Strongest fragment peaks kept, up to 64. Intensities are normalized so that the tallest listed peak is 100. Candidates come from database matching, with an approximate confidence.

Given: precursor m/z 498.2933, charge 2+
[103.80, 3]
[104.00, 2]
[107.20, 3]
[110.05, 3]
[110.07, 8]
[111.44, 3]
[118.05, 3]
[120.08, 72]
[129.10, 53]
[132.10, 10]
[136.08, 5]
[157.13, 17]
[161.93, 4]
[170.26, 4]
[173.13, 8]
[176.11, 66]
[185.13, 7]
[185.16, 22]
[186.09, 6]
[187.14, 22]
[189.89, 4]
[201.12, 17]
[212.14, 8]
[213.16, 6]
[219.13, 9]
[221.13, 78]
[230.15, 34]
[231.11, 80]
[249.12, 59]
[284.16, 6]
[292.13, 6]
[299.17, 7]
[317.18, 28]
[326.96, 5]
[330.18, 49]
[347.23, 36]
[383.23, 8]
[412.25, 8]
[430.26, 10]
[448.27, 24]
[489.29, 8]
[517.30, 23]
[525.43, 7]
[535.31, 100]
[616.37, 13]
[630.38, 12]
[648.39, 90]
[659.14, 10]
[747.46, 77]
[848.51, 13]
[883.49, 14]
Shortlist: {"FTVLSTKSL": "near certain, 99%"}
Calculated monoisotopic mass: 994.5699 Da | Precursor error: +2.2 ppm | Intensity explained: 75% | Backbone bonds with an ion: 8 of 8 | Protein: Core histone macro-H2A.1 (MACROH2A1, O75367) | Taxon: Homo sapiens | Observed mass: 994.572 Da | Residues whose order the peaks leave open: none
Annotation: 120.08 (imm F); 132.10 (y1); 185.16 (internal VL-CO); 201.12 (y2-H2O); 212.14 (internal TK-H2O); 213.16 (internal VL); 219.13 (y2); 221.13 (a2); 230.15 (internal TK); 231.11 (b2-H2O); 249.12 (b2); 299.17 (internal STK-H2O); 317.18 (internal STK); 330.18 (b3-H2O); 347.23 (y3); 430.26 (y4-H2O); 448.27 (y4); 489.29 (parent-H2O++); 517.30 (y5-H2O); 535.31 (y5); 630.38 (y6-H2O); 648.39 (y6); 747.46 (y7); 848.51 (y8)

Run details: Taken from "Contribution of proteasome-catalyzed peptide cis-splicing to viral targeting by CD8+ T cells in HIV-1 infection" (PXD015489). Derived from Homo sapiens. Sample conditions: strain: CD4.221 HLA-C*03:03 transfectant; material: B cell line cells; treatment: HIV-1 NL4-3 infection; extract: HLA class I-bound peptides (W6/32 immunoprecipitation). There was no protease digestion in this experiment. MS/MS acquired on Orbitrap Fusion Lumos.